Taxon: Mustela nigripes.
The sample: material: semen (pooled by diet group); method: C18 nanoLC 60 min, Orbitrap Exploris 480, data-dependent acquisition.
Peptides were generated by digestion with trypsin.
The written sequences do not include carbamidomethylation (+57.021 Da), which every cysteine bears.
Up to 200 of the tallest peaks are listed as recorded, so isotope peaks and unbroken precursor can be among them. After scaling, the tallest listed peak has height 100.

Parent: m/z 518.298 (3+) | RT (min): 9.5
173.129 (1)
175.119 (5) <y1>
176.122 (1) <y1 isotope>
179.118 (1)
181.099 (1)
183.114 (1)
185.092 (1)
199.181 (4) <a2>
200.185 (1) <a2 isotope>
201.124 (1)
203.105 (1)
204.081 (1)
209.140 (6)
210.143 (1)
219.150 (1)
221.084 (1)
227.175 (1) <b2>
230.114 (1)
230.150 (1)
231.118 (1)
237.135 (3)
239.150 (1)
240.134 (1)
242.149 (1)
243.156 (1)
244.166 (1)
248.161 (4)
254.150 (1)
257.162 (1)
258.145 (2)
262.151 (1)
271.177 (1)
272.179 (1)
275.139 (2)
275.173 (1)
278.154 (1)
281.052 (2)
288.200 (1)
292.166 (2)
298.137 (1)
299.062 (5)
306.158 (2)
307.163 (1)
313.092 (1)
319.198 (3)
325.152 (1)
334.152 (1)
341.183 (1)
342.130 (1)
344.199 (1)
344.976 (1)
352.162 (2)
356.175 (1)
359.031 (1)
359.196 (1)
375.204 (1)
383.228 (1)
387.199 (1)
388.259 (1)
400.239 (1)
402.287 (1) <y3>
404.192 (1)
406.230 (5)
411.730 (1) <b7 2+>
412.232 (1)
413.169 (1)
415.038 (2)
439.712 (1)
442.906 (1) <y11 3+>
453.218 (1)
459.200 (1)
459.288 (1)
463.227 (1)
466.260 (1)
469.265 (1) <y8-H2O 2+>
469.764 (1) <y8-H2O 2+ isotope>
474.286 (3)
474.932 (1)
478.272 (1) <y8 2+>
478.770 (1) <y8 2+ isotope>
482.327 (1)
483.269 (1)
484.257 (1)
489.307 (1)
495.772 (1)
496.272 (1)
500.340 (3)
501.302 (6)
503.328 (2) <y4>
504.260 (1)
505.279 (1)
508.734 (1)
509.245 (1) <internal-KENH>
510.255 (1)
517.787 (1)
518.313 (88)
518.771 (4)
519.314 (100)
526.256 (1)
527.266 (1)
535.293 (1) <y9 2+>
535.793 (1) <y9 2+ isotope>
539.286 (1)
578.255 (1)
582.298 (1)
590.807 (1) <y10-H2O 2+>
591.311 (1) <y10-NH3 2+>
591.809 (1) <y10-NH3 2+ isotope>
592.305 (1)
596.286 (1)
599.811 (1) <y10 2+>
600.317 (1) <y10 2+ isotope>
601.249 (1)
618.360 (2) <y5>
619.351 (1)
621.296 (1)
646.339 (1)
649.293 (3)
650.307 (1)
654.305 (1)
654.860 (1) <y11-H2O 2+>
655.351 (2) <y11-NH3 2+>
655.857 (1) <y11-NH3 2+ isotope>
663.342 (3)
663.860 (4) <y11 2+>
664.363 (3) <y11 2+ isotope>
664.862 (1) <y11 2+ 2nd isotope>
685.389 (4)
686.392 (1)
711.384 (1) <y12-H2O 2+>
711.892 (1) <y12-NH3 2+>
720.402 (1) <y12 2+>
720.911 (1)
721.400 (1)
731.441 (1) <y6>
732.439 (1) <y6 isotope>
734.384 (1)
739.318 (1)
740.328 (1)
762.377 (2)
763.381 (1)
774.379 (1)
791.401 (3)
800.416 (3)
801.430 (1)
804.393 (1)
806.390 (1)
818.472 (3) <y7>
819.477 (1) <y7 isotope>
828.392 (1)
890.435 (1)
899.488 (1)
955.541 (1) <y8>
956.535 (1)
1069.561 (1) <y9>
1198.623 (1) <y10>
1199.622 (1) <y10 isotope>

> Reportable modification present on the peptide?
No, none.

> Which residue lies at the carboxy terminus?
Arginine, symbol R.

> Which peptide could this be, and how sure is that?
LLKENHSLDTVKR, 99%
Probable co-eluting peptide: VFQASTQTR [z=2] - 375.204 -> b3; 592.305 -> y5; 663.342 -> y6; 762.377 -> b7; 791.401 -> y7